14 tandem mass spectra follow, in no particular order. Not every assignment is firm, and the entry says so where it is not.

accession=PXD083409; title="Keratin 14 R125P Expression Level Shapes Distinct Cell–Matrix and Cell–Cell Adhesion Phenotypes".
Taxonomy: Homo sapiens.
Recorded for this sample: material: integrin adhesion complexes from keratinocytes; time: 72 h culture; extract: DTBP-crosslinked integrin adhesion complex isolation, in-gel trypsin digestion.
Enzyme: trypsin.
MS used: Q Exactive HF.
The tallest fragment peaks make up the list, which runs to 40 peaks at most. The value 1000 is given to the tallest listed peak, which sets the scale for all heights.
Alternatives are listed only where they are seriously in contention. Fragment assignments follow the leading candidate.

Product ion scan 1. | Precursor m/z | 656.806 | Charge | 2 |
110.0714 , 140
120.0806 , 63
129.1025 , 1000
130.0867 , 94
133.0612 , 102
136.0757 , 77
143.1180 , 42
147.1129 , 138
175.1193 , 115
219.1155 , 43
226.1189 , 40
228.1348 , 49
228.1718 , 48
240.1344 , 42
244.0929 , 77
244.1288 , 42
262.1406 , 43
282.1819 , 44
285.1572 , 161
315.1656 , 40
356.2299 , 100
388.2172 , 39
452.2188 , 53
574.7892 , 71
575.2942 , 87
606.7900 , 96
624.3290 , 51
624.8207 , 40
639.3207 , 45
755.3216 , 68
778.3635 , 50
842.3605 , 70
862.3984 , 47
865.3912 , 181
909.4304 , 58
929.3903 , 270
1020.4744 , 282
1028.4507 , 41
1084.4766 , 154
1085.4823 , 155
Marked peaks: {"129.1025": "y1-H2O", "130.0867": "y1-NH3", "147.1129": "y1", "226.1189": "GVS-H2O internal", "228.1348": "b3", "244.1288": "GVS internal", "285.1572": "b4", "388.2172": "y4-CH4SO", "452.2188": "y4", "755.3216": "y7", "778.3635": "y8-CH4SO", "842.3605": "y8", "865.3912": "y9-CH4SO", "929.3903": "y9", "1028.4507": "y10", "1085.4823": "y11"}
Best candidate: GGLGVSSSTDGTM(+15.99)K (prob. 99%)
Precursor neutral mass: 1311.597 Da

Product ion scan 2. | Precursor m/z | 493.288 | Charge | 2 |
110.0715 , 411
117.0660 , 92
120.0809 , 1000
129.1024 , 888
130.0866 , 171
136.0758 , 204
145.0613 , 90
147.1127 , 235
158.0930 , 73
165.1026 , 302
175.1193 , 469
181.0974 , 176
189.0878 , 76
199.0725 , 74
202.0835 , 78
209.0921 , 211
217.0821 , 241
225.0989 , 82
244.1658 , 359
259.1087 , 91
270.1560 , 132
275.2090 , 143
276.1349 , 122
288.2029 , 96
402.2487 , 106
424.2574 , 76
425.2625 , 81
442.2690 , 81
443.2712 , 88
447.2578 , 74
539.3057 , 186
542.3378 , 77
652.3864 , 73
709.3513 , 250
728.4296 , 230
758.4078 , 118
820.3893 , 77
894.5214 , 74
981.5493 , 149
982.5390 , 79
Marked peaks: {"158.0930": "y1-NH3", "175.1193": "y1", "288.2029": "y2", "728.4296": "y6"}
Best candidate: KEPIETLR (prob. 90%)
Precursor neutral mass: 984.561 Da

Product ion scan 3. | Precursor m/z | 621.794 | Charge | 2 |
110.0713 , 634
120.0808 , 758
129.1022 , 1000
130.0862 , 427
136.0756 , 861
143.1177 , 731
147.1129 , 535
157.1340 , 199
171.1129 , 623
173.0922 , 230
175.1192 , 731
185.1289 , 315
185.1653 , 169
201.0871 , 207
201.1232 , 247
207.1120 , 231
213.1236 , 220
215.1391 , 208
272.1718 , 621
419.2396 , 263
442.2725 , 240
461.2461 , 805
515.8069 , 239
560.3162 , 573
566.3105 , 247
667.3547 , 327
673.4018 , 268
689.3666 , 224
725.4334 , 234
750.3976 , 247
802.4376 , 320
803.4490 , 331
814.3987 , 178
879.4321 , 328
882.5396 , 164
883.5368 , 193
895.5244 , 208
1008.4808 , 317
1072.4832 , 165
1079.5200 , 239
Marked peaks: {"120.0808": "F immonium", "143.1177": "a2", "171.1129": "b2", "175.1192": "y1", "272.1718": "y2", "419.2396": "y3", "566.3105": "y4", "667.3547": "y5", "750.3976": "y6-CH4SO", "814.3987": "y6", "879.4321": "y7-CH4SO", "1008.4808": "y8-CH4SO", "1072.4832": "y8", "1079.5200": "y9-CH4SO"}
Best candidate: VAEEM(+15.99)TFFPR (prob. 99%)
Precursor neutral mass: 1241.573 Da

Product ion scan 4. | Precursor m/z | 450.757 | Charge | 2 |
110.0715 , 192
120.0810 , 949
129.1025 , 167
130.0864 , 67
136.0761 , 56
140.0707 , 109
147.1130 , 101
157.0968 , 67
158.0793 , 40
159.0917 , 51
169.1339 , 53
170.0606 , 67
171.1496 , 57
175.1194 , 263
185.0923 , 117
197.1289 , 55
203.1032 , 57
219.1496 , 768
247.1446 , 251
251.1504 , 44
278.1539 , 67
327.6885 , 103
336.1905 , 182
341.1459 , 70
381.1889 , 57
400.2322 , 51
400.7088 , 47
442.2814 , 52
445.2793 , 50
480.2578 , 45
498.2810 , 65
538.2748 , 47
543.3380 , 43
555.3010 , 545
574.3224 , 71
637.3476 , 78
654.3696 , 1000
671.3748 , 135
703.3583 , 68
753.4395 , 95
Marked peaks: {"110.0715": "H immonium", "120.0810": "F immonium", "129.1025": "VG-CO internal", "157.0968": "VG internal", "175.1194": "y1", "219.1496": "a2", "247.1446": "b2", "278.1539": "y5++", "327.6885": "y6++", "381.1889": "VGSH internal", "498.2810": "y4", "538.2748": "y5-NH3", "555.3010": "y5", "637.3476": "y6-NH3", "654.3696": "y6", "753.4395": "y7"}
Best candidate: FVVGSHVR (prob. 99%)
Precursor neutral mass: 899.499 Da

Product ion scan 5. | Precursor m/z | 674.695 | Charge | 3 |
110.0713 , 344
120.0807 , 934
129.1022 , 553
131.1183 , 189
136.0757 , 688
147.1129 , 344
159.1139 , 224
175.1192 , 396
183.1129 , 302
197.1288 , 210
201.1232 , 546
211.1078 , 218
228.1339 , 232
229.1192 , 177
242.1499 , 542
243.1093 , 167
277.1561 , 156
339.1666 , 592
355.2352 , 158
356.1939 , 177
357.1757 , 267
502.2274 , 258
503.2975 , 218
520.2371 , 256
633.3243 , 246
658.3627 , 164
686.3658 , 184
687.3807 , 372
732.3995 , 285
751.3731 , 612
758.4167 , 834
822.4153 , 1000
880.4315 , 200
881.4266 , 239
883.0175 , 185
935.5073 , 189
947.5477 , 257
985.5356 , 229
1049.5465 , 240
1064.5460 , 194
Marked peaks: {"136.0757": "Y immonium", "175.1192": "y1", "201.1232": "a2", "211.1078": "b2-H2O", "228.1339": "VQ internal", "229.1192": "b2", "242.1499": "LQ internal", "243.1093": "QN internal", "277.1561": "YI internal", "339.1666": "b3-H2O", "356.1939": "LQN internal", "357.1757": "b3", "502.2274": "b4-H2O", "503.2975": "y4", "520.2371": "b4", "633.3243": "b5", "686.3658": "y12-H2O++", "687.3807": "y6-CH4SO", "732.3995": "b6", "751.3731": "y6", "758.4167": "y7-CH4SO", "822.4153": "y7", "935.5073": "y8", "1049.5465": "y9"}
Best candidate: EVQYIVLQNIATM(+15.99)SIQR (prob. 99%)
Precursor neutral mass: 2021.063 Da

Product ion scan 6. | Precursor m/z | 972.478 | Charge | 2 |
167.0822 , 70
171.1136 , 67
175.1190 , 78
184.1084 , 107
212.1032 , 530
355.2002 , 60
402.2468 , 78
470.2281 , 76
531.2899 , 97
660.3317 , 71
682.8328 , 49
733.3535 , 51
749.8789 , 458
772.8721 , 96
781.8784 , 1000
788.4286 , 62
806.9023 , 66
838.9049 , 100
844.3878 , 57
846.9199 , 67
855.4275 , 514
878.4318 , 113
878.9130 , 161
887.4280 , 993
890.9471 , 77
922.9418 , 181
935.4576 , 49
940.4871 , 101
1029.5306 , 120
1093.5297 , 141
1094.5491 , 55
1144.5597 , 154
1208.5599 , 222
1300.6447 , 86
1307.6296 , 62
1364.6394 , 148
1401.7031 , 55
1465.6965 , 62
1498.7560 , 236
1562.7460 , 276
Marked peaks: {"171.1136": "b2", "175.1190": "y1", "184.1084": "PN-CO internal", "212.1032": "PN internal", "355.2002": "PTGV internal", "402.2468": "y3", "470.2281": "PTGVD internal", "531.2899": "y4", "660.3317": "y5", "682.8328": "y12++", "733.3535": "y13++", "749.8789": "y14-CH4SO++", "772.8721": "y14-H2O++", "781.8784": "y14++", "788.4286": "y6", "806.9023": "y15-CH4SO++", "838.9049": "y15++", "855.4275": "y16-CH4SO++", "878.9130": "y16-NH3++", "887.4280": "y16++", "890.9471": "y17-CH4SO++", "922.9418": "y17++", "935.4576": "y7", "940.4871": "precursor-CH4SO++", "1029.5306": "y9-CH4SO", "1093.5297": "y9", "1144.5597": "y10-CH4SO", "1208.5599": "y10", "1300.6447": "y12-CH4SO", "1307.6296": "y11", "1364.6394": "y12", "1401.7031": "y13-CH4SO", "1465.6965": "y13", "1498.7560": "y14-CH4SO", "1562.7460": "y14"}
Best candidate: VAPNPTGVDSAM(+15.99)KEEVQR (prob. 99%)
Precursor neutral mass: 1942.941 Da

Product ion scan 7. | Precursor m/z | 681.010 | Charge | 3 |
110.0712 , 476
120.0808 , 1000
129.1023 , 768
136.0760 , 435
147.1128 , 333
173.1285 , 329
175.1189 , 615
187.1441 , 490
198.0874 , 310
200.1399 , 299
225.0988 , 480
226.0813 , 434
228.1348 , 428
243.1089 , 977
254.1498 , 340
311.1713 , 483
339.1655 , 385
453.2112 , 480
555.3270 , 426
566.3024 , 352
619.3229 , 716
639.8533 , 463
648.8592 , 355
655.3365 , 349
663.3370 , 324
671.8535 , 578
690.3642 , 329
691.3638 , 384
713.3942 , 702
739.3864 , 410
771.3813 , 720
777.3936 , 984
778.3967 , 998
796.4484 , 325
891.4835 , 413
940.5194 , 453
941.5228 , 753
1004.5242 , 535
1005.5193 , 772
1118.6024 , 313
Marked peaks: {"110.0712": "H immonium", "120.0808": "F immonium", "175.1189": "y1", "187.1441": "a2", "254.1498": "b3-H2O", "771.3813": "y14++", "796.4484": "y7"}
Best candidate: ITGLDPAGPM(+15.99)FEGADIHKR (prob. 60%)
Precursor neutral mass: 2040.008 Da

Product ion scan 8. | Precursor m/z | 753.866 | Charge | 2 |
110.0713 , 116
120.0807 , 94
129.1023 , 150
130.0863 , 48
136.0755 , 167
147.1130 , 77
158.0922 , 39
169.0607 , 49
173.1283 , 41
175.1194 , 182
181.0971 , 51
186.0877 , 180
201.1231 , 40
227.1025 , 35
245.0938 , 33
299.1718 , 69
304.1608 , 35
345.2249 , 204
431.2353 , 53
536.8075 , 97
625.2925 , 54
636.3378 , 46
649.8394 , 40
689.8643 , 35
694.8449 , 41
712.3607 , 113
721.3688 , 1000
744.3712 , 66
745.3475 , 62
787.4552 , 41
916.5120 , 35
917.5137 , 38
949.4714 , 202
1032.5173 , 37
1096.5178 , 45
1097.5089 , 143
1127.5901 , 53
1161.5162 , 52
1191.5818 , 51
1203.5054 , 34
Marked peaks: {"158.0922": "y1-NH3", "175.1194": "y1", "181.0971": "b2-CH4SO", "245.0938": "b2", "431.2353": "y4", "745.3475": "precursor-NH3++", "917.5137": "y8", "1127.5901": "y10-CH4SO", "1191.5818": "y10"}
Best candidate: M(+15.99)PAC(+57.02)NIM(+15.99)LLGAQR (prob. 90%)
Precursor neutral mass: 1505.717 Da

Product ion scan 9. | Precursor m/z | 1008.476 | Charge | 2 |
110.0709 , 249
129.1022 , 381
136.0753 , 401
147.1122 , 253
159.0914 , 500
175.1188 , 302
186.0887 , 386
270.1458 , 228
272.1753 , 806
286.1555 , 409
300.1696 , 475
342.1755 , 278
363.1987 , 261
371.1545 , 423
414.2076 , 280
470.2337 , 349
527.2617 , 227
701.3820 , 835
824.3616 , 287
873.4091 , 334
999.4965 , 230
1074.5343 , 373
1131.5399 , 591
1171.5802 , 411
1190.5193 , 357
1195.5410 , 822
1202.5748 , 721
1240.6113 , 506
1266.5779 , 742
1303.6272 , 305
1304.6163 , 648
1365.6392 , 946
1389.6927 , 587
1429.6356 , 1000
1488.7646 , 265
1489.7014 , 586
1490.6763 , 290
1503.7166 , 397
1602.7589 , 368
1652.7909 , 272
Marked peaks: {"136.0753": "Y immonium", "159.0914": "W immonium", "175.1188": "y1", "272.1753": "a2", "300.1696": "b2", "363.1987": "y3", "470.2337": "b4-H2O", "824.3616": "y7", "1131.5399": "y11-CH4SO", "1195.5410": "y11", "1202.5748": "y12-CH4SO", "1266.5779": "y12", "1365.6392": "y13-CH4SO", "1429.6356": "y13", "1652.7909": "y16-CH4SO"}
Best candidate: WLSTVYAGSNLAM(+15.99)QDTSR (prob. 90%)
Precursor neutral mass: 2014.937 Da

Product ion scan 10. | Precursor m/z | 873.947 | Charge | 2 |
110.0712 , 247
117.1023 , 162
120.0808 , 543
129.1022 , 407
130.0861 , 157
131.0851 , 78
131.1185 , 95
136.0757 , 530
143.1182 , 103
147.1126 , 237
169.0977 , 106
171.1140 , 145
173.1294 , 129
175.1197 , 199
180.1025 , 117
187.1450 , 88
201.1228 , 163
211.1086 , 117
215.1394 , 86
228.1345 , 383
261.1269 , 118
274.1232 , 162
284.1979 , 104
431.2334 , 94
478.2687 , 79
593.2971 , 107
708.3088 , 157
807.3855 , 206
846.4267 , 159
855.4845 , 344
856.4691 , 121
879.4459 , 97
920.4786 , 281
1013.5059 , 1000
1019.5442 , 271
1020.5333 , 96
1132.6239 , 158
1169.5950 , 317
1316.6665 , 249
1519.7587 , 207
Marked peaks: {"120.0808": "F immonium", "136.0757": "Y immonium", "143.1182": "a2", "171.1140": "b2", "175.1197": "y1", "284.1979": "b3", "431.2334": "b4", "1013.5059": "y8", "1169.5950": "y10", "1316.6665": "y11"}
Best candidate: AVIM(+15.99)FGVPYVYTQSR (prob. 90%)
Precursor neutral mass: 1745.879 Da

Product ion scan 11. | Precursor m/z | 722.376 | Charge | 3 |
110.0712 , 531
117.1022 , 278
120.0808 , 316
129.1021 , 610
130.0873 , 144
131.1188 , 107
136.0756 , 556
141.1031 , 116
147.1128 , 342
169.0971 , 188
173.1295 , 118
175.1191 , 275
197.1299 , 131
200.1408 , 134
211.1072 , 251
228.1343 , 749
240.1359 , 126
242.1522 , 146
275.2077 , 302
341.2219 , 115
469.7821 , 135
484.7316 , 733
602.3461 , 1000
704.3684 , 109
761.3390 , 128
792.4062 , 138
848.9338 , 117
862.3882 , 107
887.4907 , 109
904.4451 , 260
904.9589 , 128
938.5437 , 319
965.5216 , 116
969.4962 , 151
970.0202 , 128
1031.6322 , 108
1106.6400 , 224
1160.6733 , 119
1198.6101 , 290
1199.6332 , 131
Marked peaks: {"129.1021": "y1-H2O", "130.0873": "y1-NH3", "136.0756": "Y immonium", "147.1128": "y1", "200.1408": "a2", "211.1072": "b2-NH3", "228.1343": "b2", "275.2077": "y2", "341.2219": "b3", "848.9338": "y15++", "904.4451": "y16-NH3++", "969.4962": "y17++"}
Best candidate: VQLQNGDSYEATIKDIDKK (prob. 90%)
Precursor neutral mass: 2164.106 Da

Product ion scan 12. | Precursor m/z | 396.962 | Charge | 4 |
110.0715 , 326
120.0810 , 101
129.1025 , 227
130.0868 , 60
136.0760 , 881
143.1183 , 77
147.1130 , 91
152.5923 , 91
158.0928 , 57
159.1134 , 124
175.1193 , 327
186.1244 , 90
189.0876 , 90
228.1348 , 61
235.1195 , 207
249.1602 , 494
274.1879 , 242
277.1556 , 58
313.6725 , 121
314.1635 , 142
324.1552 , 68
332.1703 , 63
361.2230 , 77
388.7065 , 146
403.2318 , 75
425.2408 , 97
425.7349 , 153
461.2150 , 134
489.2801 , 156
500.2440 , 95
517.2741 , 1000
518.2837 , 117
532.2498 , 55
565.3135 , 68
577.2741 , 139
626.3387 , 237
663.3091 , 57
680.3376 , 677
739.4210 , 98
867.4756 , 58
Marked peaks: {"110.0715": "H immonium", "158.0928": "y1-NH3", "175.1193": "y1", "235.1195": "b2", "313.6725": "y5++", "314.1635": "b3-H2O", "324.1552": "PPE internal", "332.1703": "b3", "361.2230": "y3", "425.2408": "y7-H2O++", "425.7349": "y7-NH3++", "461.2150": "b4", "489.2801": "y4", "518.2837": "y9-H2O++", "532.2498": "b5", "626.3387": "y5", "739.4210": "y6", "867.4756": "y7"}
Best candidate: HPPEASVQIHQVSR (prob. 99%)
Precursor neutral mass: 1583.819 Da

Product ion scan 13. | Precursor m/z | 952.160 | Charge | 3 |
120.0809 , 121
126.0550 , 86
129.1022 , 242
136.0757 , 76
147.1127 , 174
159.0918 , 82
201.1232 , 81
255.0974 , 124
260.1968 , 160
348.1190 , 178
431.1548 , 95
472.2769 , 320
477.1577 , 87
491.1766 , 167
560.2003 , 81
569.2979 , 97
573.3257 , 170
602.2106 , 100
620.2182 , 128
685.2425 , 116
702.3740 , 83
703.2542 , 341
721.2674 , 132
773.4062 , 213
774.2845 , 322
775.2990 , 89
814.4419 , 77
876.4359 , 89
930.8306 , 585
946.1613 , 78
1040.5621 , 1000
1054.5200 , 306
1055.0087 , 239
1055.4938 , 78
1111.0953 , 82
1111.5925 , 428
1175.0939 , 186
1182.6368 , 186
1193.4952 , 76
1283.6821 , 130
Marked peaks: {"129.1022": "y1-H2O", "147.1127": "y1", "201.1232": "a2", "260.1968": "y2", "876.4359": "b16++", "930.8306": "precursor-CH4SO+++", "946.1613": "precursor-H2O+++", "1054.5200": "b19++", "1175.0939": "b21++"}
Best candidate: EVADEVTRPRPSGEEVLQDIQVM(+15.99)LK (prob. 60%)
Precursor neutral mass: 2853.458 Da

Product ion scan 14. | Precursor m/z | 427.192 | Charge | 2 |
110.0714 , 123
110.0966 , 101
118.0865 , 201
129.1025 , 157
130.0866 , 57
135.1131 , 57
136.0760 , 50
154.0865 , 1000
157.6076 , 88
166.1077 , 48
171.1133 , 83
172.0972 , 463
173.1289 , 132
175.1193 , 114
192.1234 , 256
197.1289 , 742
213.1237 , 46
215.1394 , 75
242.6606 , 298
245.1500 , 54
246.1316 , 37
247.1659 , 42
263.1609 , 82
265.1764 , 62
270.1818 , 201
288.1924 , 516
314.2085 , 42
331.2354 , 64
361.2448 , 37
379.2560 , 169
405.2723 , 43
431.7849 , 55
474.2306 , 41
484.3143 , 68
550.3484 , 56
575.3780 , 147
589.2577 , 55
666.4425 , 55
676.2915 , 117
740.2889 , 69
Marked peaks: {"173.1289": "a2", "175.1193": "y1", "474.2306": "y4-CH4SO", "589.2577": "y5-CH4SO", "676.2915": "y6-CH4SO", "740.2889": "y6"}
Best candidate: LSDM(+15.99)SER (prob. 90%)
Precursor neutral mass: 852.369 Da